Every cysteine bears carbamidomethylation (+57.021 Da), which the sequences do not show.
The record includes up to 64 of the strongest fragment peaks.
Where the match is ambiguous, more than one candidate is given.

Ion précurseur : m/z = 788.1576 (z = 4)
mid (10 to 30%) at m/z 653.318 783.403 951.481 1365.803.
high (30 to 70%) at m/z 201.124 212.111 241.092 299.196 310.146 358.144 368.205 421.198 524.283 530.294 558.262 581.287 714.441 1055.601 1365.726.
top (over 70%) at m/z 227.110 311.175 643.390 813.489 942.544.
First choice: EQLLDAIWEEPEMVTPNVIEVAINQIR
Estimated probability: 60%
Observed mass: 3148.601 Da
Explained peaks:
y4	530.294
y5	643.390
y7	813.489
y8	942.544
y9	1055.601
y12	1365.803
b5-H2O	581.287
b6-NH3	653.318
b8-H2O	951.481
VT internal	201.124
PEM internal	358.144
PEMVT internal	558.262

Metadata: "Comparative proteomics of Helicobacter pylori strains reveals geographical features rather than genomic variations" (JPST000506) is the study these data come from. Proteins were subjected to digestion with trypsin.